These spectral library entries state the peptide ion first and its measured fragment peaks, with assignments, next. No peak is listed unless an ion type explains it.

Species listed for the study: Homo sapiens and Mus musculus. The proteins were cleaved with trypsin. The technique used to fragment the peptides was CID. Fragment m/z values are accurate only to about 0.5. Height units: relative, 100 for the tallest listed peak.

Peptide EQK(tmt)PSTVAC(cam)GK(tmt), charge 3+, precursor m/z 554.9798
Mz:297.31, int:27, ion:y3++; Mz:332.80, int:14, ion:y4++;
Mz:376.26, int:21, ion:y1+; Mz:377.30, int:4, ion:y1+ M+1;
Mz:423.83, int:11, ion:y6-H2O++; Mz:433.14, int:76, ion:y6++ or y2+;
Mz:450.71, int:5, ion:b6++; Mz:491.33, int:35, ion:b7-H2O++;
Mz:500.40, int:45, ion:b7++; Mz:524.73, int:50, ion:y8++;
Mz:526.68, int:22, ion:b8-H2O++; Mz:535.99, int:83, ion:b8++;
Mz:593.38, int:100, ion:y3+; Mz:597.35, int:9, ion:b3-H2O+;
Mz:615.74, int:57, ion:b9++; Mz:664.22, int:76, ion:y4+;
Mz:665.27, int:10, ion:y4+ M+1; Mz:703.58, int:13, ion:y9++;
Mz:763.50, int:10, ion:y5+; Mz:864.65, int:12, ion:y6+;
Mz:981.55, int:9, ion:b7-H2O+; Mz:999.64, int:5, ion:b7+;
Mz:1052.69, int:6, ion:b8-H2O+
Est. probability: 0.99